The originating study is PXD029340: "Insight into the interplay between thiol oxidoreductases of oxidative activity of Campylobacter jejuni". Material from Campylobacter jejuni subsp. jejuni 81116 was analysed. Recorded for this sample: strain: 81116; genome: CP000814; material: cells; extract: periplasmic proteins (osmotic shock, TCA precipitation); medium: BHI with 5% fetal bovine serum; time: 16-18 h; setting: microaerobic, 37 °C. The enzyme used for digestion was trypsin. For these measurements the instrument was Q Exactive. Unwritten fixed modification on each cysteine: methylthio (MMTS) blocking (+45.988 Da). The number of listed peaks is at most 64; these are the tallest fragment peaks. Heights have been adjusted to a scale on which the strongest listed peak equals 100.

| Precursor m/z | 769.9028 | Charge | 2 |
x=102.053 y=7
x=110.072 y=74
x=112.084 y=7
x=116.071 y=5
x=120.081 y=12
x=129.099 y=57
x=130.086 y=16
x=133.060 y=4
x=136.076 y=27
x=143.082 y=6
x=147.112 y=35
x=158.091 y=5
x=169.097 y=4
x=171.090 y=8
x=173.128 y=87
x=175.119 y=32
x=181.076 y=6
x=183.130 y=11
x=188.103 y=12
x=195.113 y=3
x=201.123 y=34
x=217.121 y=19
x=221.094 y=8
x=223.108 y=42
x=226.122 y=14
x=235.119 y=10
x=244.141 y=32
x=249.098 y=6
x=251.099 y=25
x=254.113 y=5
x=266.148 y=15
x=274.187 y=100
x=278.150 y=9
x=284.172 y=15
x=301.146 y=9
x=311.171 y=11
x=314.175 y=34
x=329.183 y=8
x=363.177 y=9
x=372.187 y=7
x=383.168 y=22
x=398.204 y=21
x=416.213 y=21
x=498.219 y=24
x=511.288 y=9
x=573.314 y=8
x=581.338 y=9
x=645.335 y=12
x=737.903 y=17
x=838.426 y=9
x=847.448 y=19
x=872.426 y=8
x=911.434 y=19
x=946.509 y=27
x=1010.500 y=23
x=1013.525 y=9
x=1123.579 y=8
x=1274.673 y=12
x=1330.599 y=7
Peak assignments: 102.053 is imm. E, 110.072 is imm. H, 130.086 is y1-NH3+, 147.112 is y1+, 173.128 is a2+, 201.123 is b2+, 284.172 is y2+, 311.171 is INT-H2O internal, 329.183 is INT internal, 398.204 is b4-H2O+, 416.213 is b4+, 511.288 is b5-H2O+, 581.338 is y5-CH4SO+, 645.335 is y5+, 737.903 is p-CH4SO++, 911.434 is y7+, 946.509 is y8-CH4SO+, 1010.500 is y8+, 1123.579 is y9+, 1274.673 is y11-CH4SO+
Assignment: SINTLVEHM(ox)LTHK - very high, 99%
Chemical formula: C66H111N19O21S | Explained intensity: 42% | Bond coverage: 7 of 12 | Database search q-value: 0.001 | Observed mass: 1537.791 Da | Order not shown by the fragments: S1-I2, N3-T4, E7-H8, M9-T11